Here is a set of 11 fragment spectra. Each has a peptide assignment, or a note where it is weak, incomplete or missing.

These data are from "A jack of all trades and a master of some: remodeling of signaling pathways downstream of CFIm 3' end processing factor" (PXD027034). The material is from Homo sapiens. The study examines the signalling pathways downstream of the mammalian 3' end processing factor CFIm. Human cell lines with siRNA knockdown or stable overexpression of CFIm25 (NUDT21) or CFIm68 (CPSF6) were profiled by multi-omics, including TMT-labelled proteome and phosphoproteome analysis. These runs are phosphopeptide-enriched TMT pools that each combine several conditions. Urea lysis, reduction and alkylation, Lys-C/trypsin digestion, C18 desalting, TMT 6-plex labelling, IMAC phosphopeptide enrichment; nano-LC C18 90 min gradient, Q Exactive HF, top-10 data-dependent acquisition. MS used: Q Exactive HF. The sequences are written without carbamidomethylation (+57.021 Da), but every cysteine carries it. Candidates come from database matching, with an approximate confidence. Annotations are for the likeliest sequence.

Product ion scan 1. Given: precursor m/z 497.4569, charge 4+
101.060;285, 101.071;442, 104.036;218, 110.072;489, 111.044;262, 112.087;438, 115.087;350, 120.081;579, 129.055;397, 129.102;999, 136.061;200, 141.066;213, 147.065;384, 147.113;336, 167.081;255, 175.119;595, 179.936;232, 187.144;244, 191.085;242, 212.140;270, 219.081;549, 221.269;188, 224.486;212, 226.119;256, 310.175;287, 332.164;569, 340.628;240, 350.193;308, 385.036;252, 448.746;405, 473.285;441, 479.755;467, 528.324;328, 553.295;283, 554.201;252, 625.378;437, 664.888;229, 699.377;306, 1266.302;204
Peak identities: nothing assigned
Best match: no peptide assigned

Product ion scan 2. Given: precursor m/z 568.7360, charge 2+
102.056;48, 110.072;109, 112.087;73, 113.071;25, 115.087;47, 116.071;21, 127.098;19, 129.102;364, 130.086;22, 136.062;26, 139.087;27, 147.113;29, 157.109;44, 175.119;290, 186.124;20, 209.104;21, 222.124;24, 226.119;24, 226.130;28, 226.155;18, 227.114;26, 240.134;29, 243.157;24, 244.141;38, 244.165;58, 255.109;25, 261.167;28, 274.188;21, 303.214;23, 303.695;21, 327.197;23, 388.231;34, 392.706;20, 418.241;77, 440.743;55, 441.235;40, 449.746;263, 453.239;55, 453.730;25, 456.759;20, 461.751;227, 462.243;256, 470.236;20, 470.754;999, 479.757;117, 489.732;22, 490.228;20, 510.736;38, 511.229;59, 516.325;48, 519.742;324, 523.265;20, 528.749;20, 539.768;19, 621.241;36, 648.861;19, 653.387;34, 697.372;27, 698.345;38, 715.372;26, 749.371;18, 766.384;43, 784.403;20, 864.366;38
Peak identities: nothing assigned
Best match: not identified

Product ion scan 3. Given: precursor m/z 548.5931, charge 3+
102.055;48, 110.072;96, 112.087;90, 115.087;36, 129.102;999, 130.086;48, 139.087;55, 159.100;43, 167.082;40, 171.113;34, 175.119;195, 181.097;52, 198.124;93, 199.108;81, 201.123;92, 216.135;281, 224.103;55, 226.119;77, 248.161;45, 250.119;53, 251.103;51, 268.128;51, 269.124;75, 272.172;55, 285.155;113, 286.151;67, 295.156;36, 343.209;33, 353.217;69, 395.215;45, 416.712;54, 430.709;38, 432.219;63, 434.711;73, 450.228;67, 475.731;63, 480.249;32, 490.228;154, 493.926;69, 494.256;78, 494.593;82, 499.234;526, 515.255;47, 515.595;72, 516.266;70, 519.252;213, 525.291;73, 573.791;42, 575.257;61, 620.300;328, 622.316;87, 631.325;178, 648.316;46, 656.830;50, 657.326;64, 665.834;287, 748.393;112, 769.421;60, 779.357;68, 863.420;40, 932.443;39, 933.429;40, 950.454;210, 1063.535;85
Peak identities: 620.300 (y5) | 665.834 (y12-H3PO4++) | 216.135 (b2) | 519.252 (y4) | 950.454 (y8) | 175.119 (y1) | 631.325 (y11++) | 285.155 (b3-H3PO4) | 748.393 (y6) | 198.124 (b2-H2O) | 112.087 (imm R-NH3) | 622.316 (y11-H2O++) | 1063.535 (y9) | 199.108 (b2-NH3) | 286.151 (y2-H2O) | 432.219 (y3) | 475.731 (y8++) | 102.055 (imm E) | 573.791 (y10-H2O++) | 933.429 (y8-NH3) | 863.420 (y7) | 932.443 (y8-H2O)
Best match: SKS[+79.9663]PTISDKTSQER
Certainty: good
PTMs: phosphorylation on S3; Theoretical neutral mass: 1642.7563 Da

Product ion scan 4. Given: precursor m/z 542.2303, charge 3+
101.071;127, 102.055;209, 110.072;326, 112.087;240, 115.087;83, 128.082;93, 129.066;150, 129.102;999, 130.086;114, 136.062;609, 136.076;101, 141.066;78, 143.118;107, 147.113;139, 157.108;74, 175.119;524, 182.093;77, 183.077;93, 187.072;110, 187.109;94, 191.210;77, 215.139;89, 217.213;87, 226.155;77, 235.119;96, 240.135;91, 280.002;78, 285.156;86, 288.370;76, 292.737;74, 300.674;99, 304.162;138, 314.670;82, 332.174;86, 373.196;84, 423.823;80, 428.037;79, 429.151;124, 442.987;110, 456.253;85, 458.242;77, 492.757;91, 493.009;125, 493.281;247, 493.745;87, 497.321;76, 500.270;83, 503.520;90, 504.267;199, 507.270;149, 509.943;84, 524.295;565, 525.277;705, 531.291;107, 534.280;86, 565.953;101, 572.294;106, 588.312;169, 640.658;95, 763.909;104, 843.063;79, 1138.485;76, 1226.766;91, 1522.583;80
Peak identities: nothing assigned
Best match: unknown

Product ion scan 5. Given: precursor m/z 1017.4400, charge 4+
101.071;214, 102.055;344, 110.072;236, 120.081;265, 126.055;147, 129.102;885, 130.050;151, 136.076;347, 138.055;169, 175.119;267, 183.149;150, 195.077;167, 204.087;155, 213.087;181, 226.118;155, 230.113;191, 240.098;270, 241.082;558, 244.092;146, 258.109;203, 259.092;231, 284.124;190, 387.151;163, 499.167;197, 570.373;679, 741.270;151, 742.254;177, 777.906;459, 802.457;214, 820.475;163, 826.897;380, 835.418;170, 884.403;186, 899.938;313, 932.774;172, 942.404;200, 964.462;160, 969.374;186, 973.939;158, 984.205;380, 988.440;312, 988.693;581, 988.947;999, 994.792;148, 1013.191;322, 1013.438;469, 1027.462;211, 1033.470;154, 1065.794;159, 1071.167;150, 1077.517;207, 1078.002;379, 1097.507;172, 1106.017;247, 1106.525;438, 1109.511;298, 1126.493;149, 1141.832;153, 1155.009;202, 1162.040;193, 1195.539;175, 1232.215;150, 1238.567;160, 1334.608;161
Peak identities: nothing assigned
Best match: no reliable match

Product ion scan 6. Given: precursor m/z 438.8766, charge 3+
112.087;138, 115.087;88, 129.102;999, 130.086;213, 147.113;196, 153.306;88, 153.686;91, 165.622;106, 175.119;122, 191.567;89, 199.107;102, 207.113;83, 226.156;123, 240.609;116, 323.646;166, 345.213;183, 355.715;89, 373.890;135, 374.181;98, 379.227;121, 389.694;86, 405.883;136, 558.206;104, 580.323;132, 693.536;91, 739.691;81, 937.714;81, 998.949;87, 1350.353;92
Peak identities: nothing assigned
Best match: not identified

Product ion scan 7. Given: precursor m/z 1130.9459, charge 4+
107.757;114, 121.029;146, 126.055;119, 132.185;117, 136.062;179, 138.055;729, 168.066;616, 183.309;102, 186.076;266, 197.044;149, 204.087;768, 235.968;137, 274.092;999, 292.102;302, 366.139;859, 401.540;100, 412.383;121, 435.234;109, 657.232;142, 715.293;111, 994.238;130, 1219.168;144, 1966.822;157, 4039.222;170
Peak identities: nothing assigned
Best match: unidentified

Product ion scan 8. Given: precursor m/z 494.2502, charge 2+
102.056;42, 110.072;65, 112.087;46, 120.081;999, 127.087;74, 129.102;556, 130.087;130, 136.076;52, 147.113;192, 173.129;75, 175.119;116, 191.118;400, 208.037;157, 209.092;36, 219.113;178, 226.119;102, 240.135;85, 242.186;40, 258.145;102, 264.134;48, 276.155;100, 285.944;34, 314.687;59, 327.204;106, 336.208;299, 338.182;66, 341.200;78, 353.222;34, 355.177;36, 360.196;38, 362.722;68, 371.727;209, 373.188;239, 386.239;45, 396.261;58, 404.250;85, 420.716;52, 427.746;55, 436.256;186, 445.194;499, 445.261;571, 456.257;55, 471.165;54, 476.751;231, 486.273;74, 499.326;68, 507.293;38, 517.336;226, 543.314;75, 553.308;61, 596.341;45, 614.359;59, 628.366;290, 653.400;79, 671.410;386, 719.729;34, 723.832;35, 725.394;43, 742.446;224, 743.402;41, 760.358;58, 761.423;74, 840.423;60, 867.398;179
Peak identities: nothing assigned
Best match: not identified

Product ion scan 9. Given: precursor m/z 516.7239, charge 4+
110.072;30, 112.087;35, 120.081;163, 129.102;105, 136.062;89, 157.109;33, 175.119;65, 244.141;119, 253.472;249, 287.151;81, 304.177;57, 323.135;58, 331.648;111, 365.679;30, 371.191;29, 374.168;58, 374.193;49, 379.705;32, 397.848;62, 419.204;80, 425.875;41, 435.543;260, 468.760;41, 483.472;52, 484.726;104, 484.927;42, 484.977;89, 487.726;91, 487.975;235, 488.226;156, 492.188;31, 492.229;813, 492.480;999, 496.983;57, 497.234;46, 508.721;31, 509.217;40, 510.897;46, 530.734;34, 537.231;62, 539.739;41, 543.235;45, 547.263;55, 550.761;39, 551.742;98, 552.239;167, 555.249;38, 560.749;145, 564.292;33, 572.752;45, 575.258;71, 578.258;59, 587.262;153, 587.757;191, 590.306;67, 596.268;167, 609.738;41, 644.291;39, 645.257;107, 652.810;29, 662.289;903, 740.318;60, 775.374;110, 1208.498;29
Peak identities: 492.480 (parent-H3PO4++++ isotope) | 662.289 (b5) | 492.229 (parent-H3PO4++++) | 596.268 (y10-H3PO4++) | 120.081 (imm F) | 560.749 (y9-H3PO4++) | 244.141 (y2-H3PO4) | 331.648 (b5++) | 775.374 (b6) | 645.257 (y10++) | 287.151 (b2-NH3) | 419.204 (b3) | 175.119 (y1) | 740.318 (b12++) | 323.135 (b5-NH3++) | 304.177 (b2) | 547.263 (b4) | 609.738 (y9++) | 112.087 (imm R-NH3) | 157.109 (y1-H2O) | 379.705 (y6-H3PO4++) | 652.810 (y11-H3PO4++) | 1208.498 (b10)
Best match: FRDQDLASCDRDRSS[+79.9663]R
Certainty: tentative
Not ruled out: FRDQDLASCDRDRS[+79.9663]SR [tentative]

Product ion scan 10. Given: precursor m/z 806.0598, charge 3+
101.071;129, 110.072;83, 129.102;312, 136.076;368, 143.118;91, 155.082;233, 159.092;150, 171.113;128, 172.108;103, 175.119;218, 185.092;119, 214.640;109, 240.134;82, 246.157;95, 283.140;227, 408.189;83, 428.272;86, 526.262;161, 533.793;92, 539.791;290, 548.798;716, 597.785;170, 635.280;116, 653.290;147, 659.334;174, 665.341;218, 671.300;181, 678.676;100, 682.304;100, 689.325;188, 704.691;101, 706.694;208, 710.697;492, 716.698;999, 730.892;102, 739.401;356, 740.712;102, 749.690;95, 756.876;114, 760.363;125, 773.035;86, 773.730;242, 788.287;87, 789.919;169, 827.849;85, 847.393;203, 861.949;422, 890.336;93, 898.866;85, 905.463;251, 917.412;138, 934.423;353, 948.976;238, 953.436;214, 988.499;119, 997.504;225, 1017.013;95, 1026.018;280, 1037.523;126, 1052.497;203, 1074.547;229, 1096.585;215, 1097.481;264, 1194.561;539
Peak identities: 548.798 (y11-H3PO4++) | 1194.561 (y11) | 861.949 (y18-H3PO4++) | 739.401 (y15-H3PO4++) | 1026.018 (y22-H3PO4++) | 905.463 (y19-H3PO4++) | 948.976 (y20-H3PO4++) | 1074.547 (y23-H3PO4++) | 283.140 (int(PGQ)) | 997.504 (y21-H3PO4++) | 175.119 (y1) | 1096.585 (y11-H3PO4) | 597.785 (y11++) | 789.919 (y16-H3PO4++) | 101.071 (imm Q) | 171.113 (b2) | 214.640 (y3++) | 682.304 (y5) | 143.118 (a2) | 428.272 (y3) | 773.035 (y24+++)
Best match: VAPGPSSGSTPGQVPGSSALSS[+79.9663]PRR
Certainty: fair
Not ruled out: VAPGPSSGSTPGQVPGSSALS[+79.9663]SPRR [speculative]

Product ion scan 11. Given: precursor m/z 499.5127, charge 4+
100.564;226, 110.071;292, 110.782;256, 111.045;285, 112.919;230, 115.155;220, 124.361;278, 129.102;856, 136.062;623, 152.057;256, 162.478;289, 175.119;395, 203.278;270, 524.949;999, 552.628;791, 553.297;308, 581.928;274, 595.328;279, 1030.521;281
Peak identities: nothing assigned
Best match: unknown